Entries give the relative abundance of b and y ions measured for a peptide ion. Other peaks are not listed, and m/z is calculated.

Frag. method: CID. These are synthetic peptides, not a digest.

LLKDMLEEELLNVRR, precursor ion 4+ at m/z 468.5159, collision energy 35
227.18[0.080] b2
272.67[0.040] y4++
301.17[0.010] b5++
329.21[0.140] y5++
343.53[0.230] y8+++
355.27[0.060] b3
357.71[0.090] b6++
385.75[0.180] y6++
386.55[0.040] y9+++
422.24[0.150] b7++
424.24[0.050] y10+++
450.27[0.350] y7++
486.76[0.040] b8++
506.26[0.030] y12+++
514.80[0.440] y8++
544.33[0.020] y4
548.96[1.000] y13+++
551.28[0.030] b9++
566.31[0.010] b14+++
579.32[0.630] y9++
586.66[0.290] y14+++
601.34[0.080] b5
607.82[0.010] b10++
635.86[0.050] y10++
664.36[0.010] b11++
714.42[0.080] b6
758.89[0.040] y12++
843.46[0.030] b7

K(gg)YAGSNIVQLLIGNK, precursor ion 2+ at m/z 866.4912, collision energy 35
261.16[0.020] y2
318.18[0.300] y3
406.21[0.270] b2
431.26[0.290] y4
442.78[0.010] y8++
477.25[0.390] b3
499.32[0.010] y9++
534.27[0.070] b4
538.28[0.020] b9++
544.35[0.300] y5
594.82[0.040] b10++
599.86[0.010] y11++
621.30[0.090] b5
651.36[0.030] b11++
657.43[0.240] y6
735.34[0.070] b6
736.42[0.040] b13++
745.42[0.020] y14++
785.49[0.380] y7
793.44[0.020] b14++
848.43[0.350] b7
884.56[0.400] y8
947.49[0.290] b8
997.64[0.140] y9
1075.55[0.160] b9
1111.68[0.180] y10
1188.64[0.230] b10
1198.72[0.170] y11
1255.74[0.730] y12
1301.72[0.300] b11
1326.77[1.000] y13
1414.81[0.460] b12
1471.83[0.050] b13
1489.84[0.070] y14
1585.87[0.020] b14

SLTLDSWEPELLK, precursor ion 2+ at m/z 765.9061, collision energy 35
260.20[0.040] y2
302.17[0.070] b3
373.28[0.030] y3
415.26[0.040] b4
502.32[0.030] y4
530.28[0.110] b5
599.38[1.000] y5
615.32[0.020] y10++
617.31[0.110] b6
665.85[0.480] y11++
722.39[0.010] y12++
728.42[0.560] y6
803.39[0.120] b7
914.50[0.620] y7
932.44[0.320] b8
1001.53[0.440] y8
1116.56[0.550] y9
1158.53[0.040] b10
1229.64[0.190] y10
1271.62[0.150] b11
1330.69[0.110] y11
1384.70[0.160] b12